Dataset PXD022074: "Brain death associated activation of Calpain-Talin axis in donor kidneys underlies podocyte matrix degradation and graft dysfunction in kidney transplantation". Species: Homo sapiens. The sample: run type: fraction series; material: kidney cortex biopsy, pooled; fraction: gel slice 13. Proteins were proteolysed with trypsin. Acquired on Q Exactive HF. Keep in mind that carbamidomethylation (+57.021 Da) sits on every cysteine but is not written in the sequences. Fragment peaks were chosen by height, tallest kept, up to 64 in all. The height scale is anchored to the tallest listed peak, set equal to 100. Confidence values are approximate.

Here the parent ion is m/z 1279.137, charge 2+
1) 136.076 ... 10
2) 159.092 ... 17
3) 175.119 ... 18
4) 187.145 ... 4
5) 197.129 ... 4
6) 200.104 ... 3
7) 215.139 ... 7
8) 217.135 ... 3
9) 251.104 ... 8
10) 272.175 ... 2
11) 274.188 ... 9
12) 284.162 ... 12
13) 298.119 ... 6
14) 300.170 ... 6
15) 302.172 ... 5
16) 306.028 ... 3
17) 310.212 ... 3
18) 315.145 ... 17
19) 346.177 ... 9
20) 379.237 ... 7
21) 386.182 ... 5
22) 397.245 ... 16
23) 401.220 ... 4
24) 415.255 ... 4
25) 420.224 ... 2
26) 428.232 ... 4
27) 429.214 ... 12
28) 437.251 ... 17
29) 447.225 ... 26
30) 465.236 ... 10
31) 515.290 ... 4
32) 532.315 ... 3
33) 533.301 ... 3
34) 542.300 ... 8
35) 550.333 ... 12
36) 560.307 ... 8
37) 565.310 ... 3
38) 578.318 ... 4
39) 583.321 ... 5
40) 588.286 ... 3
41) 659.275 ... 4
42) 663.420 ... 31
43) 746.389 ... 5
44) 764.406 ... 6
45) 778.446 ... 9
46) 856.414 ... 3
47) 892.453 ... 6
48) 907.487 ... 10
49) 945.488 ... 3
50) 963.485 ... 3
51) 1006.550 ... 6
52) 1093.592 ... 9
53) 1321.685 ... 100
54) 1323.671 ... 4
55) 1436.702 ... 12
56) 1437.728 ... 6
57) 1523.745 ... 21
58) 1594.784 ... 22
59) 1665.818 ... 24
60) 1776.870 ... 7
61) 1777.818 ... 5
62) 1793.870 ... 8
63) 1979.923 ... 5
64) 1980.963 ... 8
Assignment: YSLTLWQAASDPMSVEDLLYVR
Certainty: very high, 99%
Alternatives: -
Modified residues: none | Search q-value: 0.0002 | Protein match: Protein FAM151A (FAM151A, Q8WW52) | Measured neutral mass: 2556.259 Da
Assigned peaks: 136.076 is Imm-Y | 159.092 is Imm-W | 175.119 is y1 | 187.145 is LT-CO internal | 197.129 is LT-H2O internal | 200.104 is QA internal | 215.139 is LT internal | 251.104 is b2 | 272.175 is LW-CO internal | 274.188 is y2 | 284.162 is SLT-H2O internal | 300.170 is LW internal | 302.172 is SLT internal | 315.145 is WQ internal | 346.177 is b3-H2O | 386.182 is WQA internal | 401.220 is TLW internal | 415.255 is SLTL internal | 420.224 is y3-NH3 | 428.232 is LWQ internal | 437.251 is y3 | 447.225 is b4-H2O | 465.236 is b4 | 533.301 is y4-NH3 | 550.333 is y4 | 560.307 is b5-H2O | 578.318 is b5 | 659.275 is PMSVED internal | 663.420 is y5 | 746.389 is b6-H2O | 764.406 is b6 | 778.446 is y6 | 892.453 is b7 | 907.487 is y7 | 945.488 is b8-H2O | 963.485 is b8 | 1006.550 is y8 | 1093.592 is y9 | 1321.685 is y11 | 1436.702 is y12 | 1523.745 is y13 | 1594.784 is y14 | 1665.818 is y15 | 1776.870 is y16-NH3 | 1793.870 is y16